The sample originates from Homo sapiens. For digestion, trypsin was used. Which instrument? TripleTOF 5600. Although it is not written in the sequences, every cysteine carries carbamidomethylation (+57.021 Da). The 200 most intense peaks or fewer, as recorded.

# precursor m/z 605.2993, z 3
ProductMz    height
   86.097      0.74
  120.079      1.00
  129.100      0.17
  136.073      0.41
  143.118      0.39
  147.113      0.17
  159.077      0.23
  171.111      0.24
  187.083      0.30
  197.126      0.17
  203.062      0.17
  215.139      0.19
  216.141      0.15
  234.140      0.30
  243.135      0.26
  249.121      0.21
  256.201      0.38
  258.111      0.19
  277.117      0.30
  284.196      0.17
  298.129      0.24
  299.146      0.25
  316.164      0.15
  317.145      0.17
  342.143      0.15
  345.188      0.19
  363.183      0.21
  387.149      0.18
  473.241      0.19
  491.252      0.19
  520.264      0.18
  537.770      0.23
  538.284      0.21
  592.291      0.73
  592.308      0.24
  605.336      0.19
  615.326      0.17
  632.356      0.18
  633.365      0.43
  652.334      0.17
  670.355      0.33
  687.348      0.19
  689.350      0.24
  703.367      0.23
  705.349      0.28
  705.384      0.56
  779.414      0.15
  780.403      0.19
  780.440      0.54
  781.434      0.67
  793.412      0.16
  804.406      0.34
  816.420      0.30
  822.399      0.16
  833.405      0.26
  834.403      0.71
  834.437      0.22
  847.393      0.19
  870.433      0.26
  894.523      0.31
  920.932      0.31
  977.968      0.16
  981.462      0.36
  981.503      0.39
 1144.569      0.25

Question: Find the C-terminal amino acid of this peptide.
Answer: Lysine (K)

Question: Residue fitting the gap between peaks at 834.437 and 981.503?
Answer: The gap amounts to 147.066; the matching residue is phenylalanine (F) at residue mass 147.068.

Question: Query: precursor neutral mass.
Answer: Take the m/z, subtract 1.00728, multiply what remains by 3, and you get 1812.876 Da.

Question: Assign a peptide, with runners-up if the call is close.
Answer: GLLEEQYFELTQESK
Match probability: 90%
Other possibilities: none close

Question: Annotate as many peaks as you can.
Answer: 147.113 y1 | 363.183 y3 | 491.252 y4 | 592.291 y5 | 705.384 y6 | 834.437 y7 | 981.503 y8 | 1144.569 y9 | 822.399 y13^2 | 171.111 b2 | 284.196 b3 | 670.355 b6 | 833.405 b7 | 473.241 y4-H2O | 816.420 y7-H2O | 870.433 y14-NH3^2 | 652.334 b6-H2O | 143.118 a2 | 256.201 a3 | 215.139 internal LT | 243.135 internal LE | 258.111 internal EQ | 277.117 internal FE | 86.097 imm. L/I | 120.079 imm. F | 136.073 imm. Y